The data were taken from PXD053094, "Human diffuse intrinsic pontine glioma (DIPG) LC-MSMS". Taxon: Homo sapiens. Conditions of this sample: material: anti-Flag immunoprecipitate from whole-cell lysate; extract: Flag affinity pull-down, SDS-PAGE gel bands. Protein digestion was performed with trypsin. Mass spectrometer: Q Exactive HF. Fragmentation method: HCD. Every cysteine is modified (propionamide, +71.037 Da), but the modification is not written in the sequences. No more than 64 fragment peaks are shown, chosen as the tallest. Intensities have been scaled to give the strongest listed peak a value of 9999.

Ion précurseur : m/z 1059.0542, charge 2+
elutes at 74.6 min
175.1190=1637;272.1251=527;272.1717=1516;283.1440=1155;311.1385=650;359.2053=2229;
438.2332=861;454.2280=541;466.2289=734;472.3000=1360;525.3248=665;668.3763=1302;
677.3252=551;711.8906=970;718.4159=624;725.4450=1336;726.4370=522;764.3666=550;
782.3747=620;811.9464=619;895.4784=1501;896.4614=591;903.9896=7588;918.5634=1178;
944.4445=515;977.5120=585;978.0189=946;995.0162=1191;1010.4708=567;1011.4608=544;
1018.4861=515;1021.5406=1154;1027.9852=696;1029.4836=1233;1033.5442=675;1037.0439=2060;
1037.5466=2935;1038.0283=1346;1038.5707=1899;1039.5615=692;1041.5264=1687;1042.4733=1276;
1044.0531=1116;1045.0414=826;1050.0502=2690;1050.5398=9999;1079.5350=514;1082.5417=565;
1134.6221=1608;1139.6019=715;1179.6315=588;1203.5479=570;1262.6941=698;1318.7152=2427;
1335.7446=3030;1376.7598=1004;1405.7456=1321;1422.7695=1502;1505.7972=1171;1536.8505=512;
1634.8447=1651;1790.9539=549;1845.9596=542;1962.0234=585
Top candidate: YFPSSLSPVTPSESLPRPR (almost certain)
Modified residues: none
Formula: C96H149N25O29
Error: -0.7 ppm
Share of listed intensity explained: 57%
Bond coverage: 11 of 18
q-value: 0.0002
Source protein: CXXC-type zinc finger protein 1 (CXXC1, Q9P0U4)
Residues: 218-236
Species: Homo sapiens
Order not fixed by the main ion series: P3-S4, S5-L6, P8-V9, P11-E13, S14-L15, P16-R17
Assignments: 175.1190 (y1) | 272.1717 (y2) | 525.3248 (y4) | 725.4450 (y6) | 1038.5707 (y9) | 1139.6019 (y10) | 1335.7446 (y12) | 668.3763 (y12++) | 1422.7695 (y13) | 711.8906 (y13++) | 811.9464 (y15++) | 903.9896 (y17++) | 977.5120 (y18++) | 311.1385 (b2) | 782.3747 (b7) | 1079.5350 (b10) | 1845.9596 (b17) | 1021.5406 (y9-NH3) | 1318.7152 (y12-NH3) | 1405.7456 (y13-NH3) | 895.4784 (y17-NH3++) | 677.3252 (b6-H2O) | 764.3666 (b7-H2O) | 283.1440 (a2) | 1050.0502 (prec-H2O++) | 1050.5398 (prec-NH3++) | 272.1251 (int(PSS)) | 978.0189 (y18++ 13C)